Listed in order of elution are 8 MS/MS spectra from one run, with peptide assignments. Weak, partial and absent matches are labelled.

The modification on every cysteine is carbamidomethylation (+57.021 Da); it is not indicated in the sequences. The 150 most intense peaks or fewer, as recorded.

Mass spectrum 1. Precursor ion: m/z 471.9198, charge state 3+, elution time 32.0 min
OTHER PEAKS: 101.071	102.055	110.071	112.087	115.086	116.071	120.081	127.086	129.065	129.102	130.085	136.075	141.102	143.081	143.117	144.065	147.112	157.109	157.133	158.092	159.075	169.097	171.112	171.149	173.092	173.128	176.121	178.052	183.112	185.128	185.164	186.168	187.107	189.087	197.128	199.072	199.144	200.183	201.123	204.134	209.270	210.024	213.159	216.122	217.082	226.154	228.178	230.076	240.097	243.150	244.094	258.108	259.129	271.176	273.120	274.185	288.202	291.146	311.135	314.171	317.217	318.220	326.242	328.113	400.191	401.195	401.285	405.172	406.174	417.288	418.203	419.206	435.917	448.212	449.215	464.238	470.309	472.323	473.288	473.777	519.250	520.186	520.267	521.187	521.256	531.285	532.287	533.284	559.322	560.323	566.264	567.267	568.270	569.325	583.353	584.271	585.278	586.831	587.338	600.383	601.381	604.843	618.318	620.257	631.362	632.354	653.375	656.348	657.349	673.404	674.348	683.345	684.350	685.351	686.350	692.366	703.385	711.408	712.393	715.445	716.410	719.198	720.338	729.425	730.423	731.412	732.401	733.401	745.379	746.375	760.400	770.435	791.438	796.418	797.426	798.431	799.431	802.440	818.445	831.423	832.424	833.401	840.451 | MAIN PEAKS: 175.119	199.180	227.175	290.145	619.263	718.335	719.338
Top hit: RAGDPSVLVAASDR, probability 90%
Calculated monoisotopic mass: 1412.7372 Da; Mass error: +0.3 ppm; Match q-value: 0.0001
Peak identities:
175.119 y1
290.145 y2
519.250 y5
400.191 b4
683.345 b7
618.318 y6
731.412 y7
448.212 y4
158.092 y1-NH3
291.146 y2 13C
566.264 b6-H2O
176.121 y1 13C
796.418 b8
273.120 y2-NH3
584.271 b6
112.087 imm R-NH3
157.109 y1-H2O

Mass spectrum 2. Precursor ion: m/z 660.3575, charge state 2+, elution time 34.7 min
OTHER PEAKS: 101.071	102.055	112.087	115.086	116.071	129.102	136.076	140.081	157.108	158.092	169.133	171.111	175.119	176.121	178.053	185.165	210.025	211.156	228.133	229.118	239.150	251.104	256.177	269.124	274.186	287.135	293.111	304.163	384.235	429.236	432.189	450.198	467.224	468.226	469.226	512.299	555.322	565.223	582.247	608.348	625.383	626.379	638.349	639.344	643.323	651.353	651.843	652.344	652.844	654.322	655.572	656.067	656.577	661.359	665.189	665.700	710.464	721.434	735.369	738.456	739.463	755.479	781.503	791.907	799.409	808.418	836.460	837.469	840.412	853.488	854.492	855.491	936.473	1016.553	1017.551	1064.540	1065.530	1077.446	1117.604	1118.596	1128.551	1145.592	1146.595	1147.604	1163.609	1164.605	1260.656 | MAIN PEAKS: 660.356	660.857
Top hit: RVQQLLDYER, probability 99%
Calculated monoisotopic mass: 1318.6993 Da; Mass error: +0.8 ppm; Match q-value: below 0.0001
Peak identities:
660.356 p++
660.857 p++ 13C
661.359 p++ 13C2
853.488 b7
467.224 y3
651.843 p-NH3++
175.119 y1
652.344 p-NH3++ 13C
854.492 b7 13C
468.226 y3 13C
1145.592 b9
136.076 imm Y
1146.595 b9 13C
836.460 b7-NH3
1163.609 y9
738.456 b6
652.844 p-NH3++ 13C2
625.383 b5
1117.604 a9
1016.553 b8
112.087 imm R-NH3
1164.605 y9 13C
157.108 y1-H2O
450.198 y3-NH3
1064.540 y8
158.092 y1-NH3
936.473 y7
855.491 b7 13C2
384.235 b3
287.135 y2-NH3
229.118 int(LD)
1128.551 b9-NH3
1017.551 b8 13C
651.353 p-H2O++
837.469 b7-NH3 13C
582.247 y4
102.055 imm E
293.111 int(YE)
512.299 b4
239.150 b2-NH3
101.071 imm Q
565.223 y4-NH3
808.418 y6
1147.604 b9 13C2
739.463 b6 13C
256.177 b2
608.348 b5-NH3
304.163 y2
710.464 a6
721.434 b6-NH3
469.226 y3 13C2
176.121 y1 13C
228.133 int(VQ)

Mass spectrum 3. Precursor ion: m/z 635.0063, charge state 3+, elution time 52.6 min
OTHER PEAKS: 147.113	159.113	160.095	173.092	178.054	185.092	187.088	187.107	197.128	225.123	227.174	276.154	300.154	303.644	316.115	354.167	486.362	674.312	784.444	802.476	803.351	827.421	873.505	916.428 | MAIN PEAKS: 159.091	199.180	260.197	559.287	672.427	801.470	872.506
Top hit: ILTTADETWAEGELILK, probability 90%
Calculated monoisotopic mass: 1901.9986 Da; Mass error: -0.8 ppm; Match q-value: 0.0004
Peak identities:
159.091 imm W
872.506 y8
199.180 a2
672.427 y6
801.470 y7
260.197 y2
227.174 b2
147.113 y1
873.505 y8 13C
802.476 y7 13C
300.154 int(GEL)
784.444 y7-NH3
486.362 y4
316.115 int(ADE)
160.095 imm W 13C
173.092 int(TA)

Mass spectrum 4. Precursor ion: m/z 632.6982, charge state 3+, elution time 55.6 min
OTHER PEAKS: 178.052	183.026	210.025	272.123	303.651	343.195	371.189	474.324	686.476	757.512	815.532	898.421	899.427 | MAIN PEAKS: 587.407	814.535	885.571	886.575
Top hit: VDGVVAANDGLAGAVITILK, probability 90%
Calculated monoisotopic mass: 1895.0728 Da; Mass error: -0.0 ppm; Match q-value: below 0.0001
Peak identities:
814.535 y8
885.571 y9
587.407 y5
886.575 y9 13C
686.476 y6
343.195 a4
371.189 b4
815.532 y8 13C
474.324 y4
272.123 b3
899.427 b10 13C
757.512 y7
898.421 b10

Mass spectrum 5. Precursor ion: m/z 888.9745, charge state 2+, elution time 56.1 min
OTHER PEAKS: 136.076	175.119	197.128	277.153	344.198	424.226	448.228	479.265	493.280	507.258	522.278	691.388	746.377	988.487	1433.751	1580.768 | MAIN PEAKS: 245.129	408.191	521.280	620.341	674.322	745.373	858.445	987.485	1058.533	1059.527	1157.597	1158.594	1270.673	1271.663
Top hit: VPFYLVAELAPEMAAR, probability 99%
Calculated monoisotopic mass: 1775.9280 Da; Mass error: +3.6 ppm; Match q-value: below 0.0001
Peak identities:
1058.533 y10
1059.527 y10 13C
1157.597 y11
408.191 int(PFY)
745.373 y7
674.322 y6
987.485 y9
1158.594 y11 13C
858.445 y8
1270.673 y12
620.341 b5
245.129 int(PF)
507.258 b4
479.265 a4
344.198 b3
197.128 b2
988.487 y9 13C
1433.751 y13
448.228 y4
136.076 imm Y
746.377 y7 13C
175.119 y1
277.153 int(YL)

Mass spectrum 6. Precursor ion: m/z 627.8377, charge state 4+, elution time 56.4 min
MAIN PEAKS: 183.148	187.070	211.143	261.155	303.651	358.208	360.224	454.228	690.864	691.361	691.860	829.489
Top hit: DALTAPLFWIATNAGHEGAVIVNK, probability 60%
Peak identities:
261.155 y2
211.143 int(PL)
187.070 b2
829.489 y8
690.864 y14++
183.148 int(PL-CO)
360.224 y3
454.228 b5-H2O

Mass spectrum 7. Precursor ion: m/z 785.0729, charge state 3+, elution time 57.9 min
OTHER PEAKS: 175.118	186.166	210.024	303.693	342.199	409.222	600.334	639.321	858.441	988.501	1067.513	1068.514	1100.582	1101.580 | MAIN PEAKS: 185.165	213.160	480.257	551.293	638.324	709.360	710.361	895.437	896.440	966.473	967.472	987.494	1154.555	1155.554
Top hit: VLESGLSTAELVSTAWASAASFR, probability 99%
Calculated monoisotopic mass: 2352.1961 Da; Mass error: +0.3 ppm; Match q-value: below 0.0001
Peak identities:
895.437 y8
638.324 y6
709.360 y7
896.440 y8 13C
185.165 a2
213.160 b2
987.494 b10
710.361 y7 13C
1154.555 y11
1155.554 y11 13C
966.473 y9
967.472 y9 13C
480.257 y4
551.293 y5
409.222 y3
1100.582 b11
1067.513 y10
1101.580 b11 13C
1068.514 y10 13C
988.501 b10 13C
175.118 y1
858.441 b9
342.199 b3
186.166 a2 13C

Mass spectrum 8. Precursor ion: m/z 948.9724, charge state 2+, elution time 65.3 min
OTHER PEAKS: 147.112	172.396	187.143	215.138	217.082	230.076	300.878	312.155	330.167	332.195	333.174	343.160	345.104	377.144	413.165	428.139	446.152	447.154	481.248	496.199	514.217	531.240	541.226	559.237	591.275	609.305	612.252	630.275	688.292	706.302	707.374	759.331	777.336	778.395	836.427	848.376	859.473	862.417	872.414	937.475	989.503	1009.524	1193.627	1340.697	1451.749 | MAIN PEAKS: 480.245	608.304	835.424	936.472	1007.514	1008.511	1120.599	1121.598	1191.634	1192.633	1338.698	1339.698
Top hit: GGDDTLFALATGAVQFGEK, probability 99%
Calculated monoisotopic mass: 1895.9265 Da; Mass error: +2.0 ppm; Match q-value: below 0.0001
Peak identities:
1007.514 y10
936.472 y9
1191.634 y12
1338.698 y13
1120.599 y11
1008.511 y10 13C
835.424 y8
480.245 y4
608.304 y5
1339.698 y13 13C
1192.633 y12 13C
1121.598 y11 13C
707.374 y6
446.152 b5
333.174 y3
541.226 b6-H2O
937.475 y9 13C
591.275 y5-NH3
428.139 b5-H2O
836.427 y8 13C
559.237 b6
759.331 b8-H2O
345.104 b4
777.336 b8
688.292 b7-H2O
872.414 b9-H2O
312.155 int(DTL-H2O)
1340.697 y13 13C2
609.305 y5 13C
215.138 int(TL)
989.503 y10-H2O
147.112 y1
217.082 int(DT)
1193.627 y12 13C2
187.143 int(TL-CO)
706.302 b7
481.248 y4 13C
531.240 a6
230.076 b3
332.195 int(LFA)
447.154 b5 13C
330.167 int(DTL)

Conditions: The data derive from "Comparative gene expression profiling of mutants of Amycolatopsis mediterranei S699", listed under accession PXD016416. This sample is of Amycolatopsis mediterranei S699 origin. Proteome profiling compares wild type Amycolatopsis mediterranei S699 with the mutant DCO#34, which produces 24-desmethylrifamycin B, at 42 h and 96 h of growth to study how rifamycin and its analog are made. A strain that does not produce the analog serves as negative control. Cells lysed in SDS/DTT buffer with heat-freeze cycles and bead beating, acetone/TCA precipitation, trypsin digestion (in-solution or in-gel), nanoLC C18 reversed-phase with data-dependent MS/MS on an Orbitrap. The sample: material: cells. The proteins were cleaved with trypsin. The data come from Q Exactive.